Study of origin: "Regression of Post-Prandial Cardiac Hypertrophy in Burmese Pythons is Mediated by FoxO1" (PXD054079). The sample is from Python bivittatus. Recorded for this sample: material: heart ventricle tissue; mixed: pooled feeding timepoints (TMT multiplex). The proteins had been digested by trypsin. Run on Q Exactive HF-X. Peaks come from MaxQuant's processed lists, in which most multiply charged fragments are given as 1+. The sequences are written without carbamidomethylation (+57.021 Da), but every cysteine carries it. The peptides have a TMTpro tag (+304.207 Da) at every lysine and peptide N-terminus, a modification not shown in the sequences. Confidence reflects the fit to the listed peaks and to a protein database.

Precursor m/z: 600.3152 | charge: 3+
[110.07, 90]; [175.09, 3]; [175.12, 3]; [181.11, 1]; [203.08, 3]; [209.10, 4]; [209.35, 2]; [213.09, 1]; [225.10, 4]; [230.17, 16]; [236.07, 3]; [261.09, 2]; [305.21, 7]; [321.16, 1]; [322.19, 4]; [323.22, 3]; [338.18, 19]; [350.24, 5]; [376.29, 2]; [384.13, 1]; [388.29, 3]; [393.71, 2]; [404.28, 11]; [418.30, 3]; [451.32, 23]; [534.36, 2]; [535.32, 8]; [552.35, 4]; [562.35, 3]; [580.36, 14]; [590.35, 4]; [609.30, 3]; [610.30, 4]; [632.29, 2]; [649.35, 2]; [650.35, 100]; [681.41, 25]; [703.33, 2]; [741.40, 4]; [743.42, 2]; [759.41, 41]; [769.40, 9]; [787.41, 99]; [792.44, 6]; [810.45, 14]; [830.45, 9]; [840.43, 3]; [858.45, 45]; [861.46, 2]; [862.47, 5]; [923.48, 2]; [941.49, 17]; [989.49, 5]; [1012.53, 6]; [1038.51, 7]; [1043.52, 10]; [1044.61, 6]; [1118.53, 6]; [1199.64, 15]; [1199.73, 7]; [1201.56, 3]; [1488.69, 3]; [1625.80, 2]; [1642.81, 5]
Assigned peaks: 110.07 = imm. H; 175.09 = internal AM-CO; 181.11 = internal HA-CO; 203.08 = internal AM; 209.10 = internal HA; 261.09 = internal ME; 305.21 = whole tag; 376.29 = a1; 384.13 = internal MDH; 404.28 = b1; 451.32 = y1; 535.32 = b2; 562.35 = y2-H2O; 580.36 = y2; 650.35 = b3; 681.41 = y3; 759.41 = a4; 769.40 = b4-H2O; 787.41 = b4; 792.44 = y4-H2O; 810.45 = y4; 830.45 = a5; 840.43 = b5-H2O; 858.45 = b5; 923.48 = y5-H2O; 941.49 = y5; 989.49 = b6; 1012.53 = y6; 1118.53 = b7; 1201.56 = b8-H2O
Suggested sequence: VMDHAMETEK
ID confidence: confident
Alternative assignments: none close
PTMs: only the fixed ones; Chemical formula: C64[13C]14H129N15[15N]4O24S2; Monoisotopic mass: 1797.9250 Da; Mass error: -0.7 ppm; Explained intensity: 78%; Bond coverage: 9 of 9; Protein match: Spectrin beta chain, erythrocytic-like (LOC103067093, A0A9F2WA83); Position in protein: 14-23; Species: Python bivittatus; Precursor neutral mass: 1797.924 Da